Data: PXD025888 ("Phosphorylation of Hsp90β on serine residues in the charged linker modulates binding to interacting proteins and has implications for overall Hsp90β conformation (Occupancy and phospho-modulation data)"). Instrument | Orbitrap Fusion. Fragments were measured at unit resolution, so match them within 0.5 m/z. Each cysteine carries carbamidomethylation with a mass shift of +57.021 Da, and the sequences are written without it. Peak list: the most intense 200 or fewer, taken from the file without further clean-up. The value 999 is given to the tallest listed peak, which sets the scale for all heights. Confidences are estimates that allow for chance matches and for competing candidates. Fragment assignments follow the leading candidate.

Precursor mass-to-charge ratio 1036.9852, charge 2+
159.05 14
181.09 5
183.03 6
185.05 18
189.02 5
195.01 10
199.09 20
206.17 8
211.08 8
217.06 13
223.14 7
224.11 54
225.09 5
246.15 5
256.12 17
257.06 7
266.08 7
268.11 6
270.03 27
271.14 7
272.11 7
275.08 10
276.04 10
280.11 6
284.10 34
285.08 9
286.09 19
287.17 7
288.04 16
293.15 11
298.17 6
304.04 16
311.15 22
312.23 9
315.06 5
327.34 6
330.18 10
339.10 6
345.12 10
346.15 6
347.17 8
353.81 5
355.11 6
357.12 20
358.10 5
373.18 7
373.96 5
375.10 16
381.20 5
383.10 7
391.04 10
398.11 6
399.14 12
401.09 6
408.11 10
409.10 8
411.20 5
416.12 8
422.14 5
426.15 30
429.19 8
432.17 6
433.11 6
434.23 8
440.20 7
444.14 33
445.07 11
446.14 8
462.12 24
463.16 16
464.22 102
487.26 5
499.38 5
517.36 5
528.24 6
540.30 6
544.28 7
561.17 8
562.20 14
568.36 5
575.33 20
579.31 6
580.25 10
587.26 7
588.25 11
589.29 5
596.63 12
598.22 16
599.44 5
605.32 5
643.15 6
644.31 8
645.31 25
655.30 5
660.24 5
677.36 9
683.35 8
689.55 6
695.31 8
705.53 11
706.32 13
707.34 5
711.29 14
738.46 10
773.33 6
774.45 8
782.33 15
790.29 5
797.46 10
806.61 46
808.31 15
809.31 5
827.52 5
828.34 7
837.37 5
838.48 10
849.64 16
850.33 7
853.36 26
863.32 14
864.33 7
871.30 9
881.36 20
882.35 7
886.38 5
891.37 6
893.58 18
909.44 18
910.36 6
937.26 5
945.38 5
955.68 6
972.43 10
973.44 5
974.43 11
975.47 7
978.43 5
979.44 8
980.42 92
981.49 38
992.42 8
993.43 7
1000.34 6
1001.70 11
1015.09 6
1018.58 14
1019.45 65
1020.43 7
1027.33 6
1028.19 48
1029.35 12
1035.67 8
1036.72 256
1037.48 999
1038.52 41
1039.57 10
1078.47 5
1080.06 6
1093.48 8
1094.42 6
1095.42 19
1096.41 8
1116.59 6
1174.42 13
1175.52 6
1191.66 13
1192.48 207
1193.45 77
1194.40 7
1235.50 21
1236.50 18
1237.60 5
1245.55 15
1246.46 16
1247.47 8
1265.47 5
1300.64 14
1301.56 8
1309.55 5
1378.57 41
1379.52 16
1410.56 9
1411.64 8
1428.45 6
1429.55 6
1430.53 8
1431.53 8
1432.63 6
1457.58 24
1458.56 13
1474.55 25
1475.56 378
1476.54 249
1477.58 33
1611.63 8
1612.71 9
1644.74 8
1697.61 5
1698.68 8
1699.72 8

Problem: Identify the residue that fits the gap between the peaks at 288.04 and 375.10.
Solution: The two peaks differ by 87.06; this matches serine (S), residue mass 87.03.

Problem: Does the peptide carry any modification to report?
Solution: Yes. Mods: a heavy SILAC label on K6 and a heavy SILAC label on R20.

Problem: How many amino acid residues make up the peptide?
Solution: Length: 20 residues.

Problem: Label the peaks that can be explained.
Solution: y1 = 185.05, b3-H2O = 270.03, b3 = 288.04, a4 = 347.17, b4-H2O = 357.12, b4-H2O isotope = 358.10, b4 = 375.10, a5 = 434.23, b5-H2O = 444.14, b5-H2O isotope = 445.07, b5 = 462.12, b6-H2O = 580.25, y6 = 588.25, y6 isotope = 589.29, b6 = 598.22, y7 = 645.31, b7-H2O = 677.36, b7 = 695.31, y15++ = 806.61, y8 = 808.31, y8 isotope = 809.31, a8 = 853.36, b8-H2O = 863.32, b8 = 881.36, b8 isotope = 882.35, y9 = 909.44, y9 isotope = 910.36, y10 = 980.42, y10 isotope = 981.49, p-H2O++ = 1028.19, b10 = 1093.48, b10 isotope = 1094.42, y11 = 1095.42, y11 isotope = 1096.41, y12-H2O = 1174.42, y12-H2O isotope = 1175.52, y12 = 1192.48, y12 isotope = 1193.45, y13 = 1378.57, y13 isotope = 1379.52, b13-H2O = 1410.56, b13-H2O isotope = 1411.64, y14 = 1475.56, y14 isotope = 1476.54, y16 = 1698.68, y16 isotope = 1699.72

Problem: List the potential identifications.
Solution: ASESSK[Label:13C(6)15N(2)]PWPDATYGTGSASR[Label:13C(6)15N(4)] - 99%

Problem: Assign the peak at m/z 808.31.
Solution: The peak at m/z 808.31 belongs to y8, i.e. the last 8 residues (YGTGSASR), charge 1+.